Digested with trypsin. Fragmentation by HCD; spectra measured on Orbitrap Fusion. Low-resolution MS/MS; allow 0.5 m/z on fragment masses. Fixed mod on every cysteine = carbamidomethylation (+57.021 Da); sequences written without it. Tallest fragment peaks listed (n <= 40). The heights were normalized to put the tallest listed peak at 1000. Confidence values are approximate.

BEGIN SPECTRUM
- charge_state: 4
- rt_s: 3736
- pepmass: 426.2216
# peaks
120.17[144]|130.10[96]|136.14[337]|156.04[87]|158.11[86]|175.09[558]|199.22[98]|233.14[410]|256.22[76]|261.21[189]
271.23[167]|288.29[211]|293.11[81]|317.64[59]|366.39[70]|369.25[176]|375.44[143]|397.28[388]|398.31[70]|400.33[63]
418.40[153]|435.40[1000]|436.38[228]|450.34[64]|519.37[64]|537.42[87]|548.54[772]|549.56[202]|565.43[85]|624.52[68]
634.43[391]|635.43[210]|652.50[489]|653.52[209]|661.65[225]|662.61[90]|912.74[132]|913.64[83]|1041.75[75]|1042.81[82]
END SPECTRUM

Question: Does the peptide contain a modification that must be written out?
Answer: No modifications to list.

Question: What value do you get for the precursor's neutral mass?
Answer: It is 1700.857 Da, since (m/z − 1.00728) × 4 gives that value.

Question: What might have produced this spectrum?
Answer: DSGHPASPYEIIFLR
Match confidence: 99%

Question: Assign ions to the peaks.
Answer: 288.29 [y2] | 435.40 [y3] | 548.54 [y4] | 661.65 [y5] | 397.28 [b4] | 199.22 [b4++] | 565.43 [b6] | 652.50 [b7] | 375.44 [b8++] | 912.74 [b9] | 1041.75 [b10] | 634.43 [b12++] | 158.11 [y1-NH3] | 271.23 [y2-NH3] | 418.40 [y3-NH3] | 317.64 [b7-H2O++] | 366.39 [b8-H2O++] | 369.25 [a4] | 537.42 [a6] | 175.09 [y1 or a2] | 120.17 [imm. F] | 136.14 [imm. Y] | 398.31 [b4 M+1] | 436.38 [y3 M+1] | 549.56 [y4 M+1] | 662.61 [y5 M+1] | 913.64 [b9 M+1]

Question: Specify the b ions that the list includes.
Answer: b4, b6, b7, b8, b9, b10 and b12.

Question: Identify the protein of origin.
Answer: Major seminal plasma glycoprotein PSP-I (P35495), residues 115 to 129; the same sequence is also encoded elsewhere (other genes: 2).

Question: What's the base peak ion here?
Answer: Ion: y3. m/z: 435.40. Corresponds to the last 3 residues (FLR), charge 1+.